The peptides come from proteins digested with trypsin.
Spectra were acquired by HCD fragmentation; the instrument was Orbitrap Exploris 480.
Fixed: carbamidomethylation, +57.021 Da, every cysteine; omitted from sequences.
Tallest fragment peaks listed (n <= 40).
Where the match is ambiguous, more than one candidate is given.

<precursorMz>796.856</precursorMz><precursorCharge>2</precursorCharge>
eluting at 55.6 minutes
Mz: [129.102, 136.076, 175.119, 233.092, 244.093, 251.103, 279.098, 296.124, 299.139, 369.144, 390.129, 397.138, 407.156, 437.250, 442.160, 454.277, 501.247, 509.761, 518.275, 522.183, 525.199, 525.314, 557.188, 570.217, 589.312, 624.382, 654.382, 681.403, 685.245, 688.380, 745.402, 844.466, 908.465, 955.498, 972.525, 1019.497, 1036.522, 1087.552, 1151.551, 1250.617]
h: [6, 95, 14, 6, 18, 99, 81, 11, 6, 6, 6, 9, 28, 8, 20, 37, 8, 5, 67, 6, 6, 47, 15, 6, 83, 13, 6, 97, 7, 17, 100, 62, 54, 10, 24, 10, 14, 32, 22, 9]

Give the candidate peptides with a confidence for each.
DYYDQYGVAPM[+15.9949]VR [very strong]

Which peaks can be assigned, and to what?
y1 at 175.119; y4 at 518.275; y5 at 589.312; y6 at 688.380; y7 at 745.402; y8 at 908.465; y9 at 1036.522; y10 at 1151.551; b2 at 279.098; b3 at 442.160; b4 at 557.188; b5 at 685.245; y4-CH4SO at 454.277; y4-NH3 at 501.247; y5-CH4SO at 525.314; y6-CH4SO at 624.382; y7-CH4SO at 681.403; y8-CH4SO at 844.466; y9-CH4SO at 972.525; y9-NH3 at 1019.497; y10-CH4SO at 1087.552; y11-CH4SO at 1250.617; a2 at 251.103; int. DQ at 244.093; int. YDQ at 407.156; int. YYDQ at 570.217; immonium Y at 136.076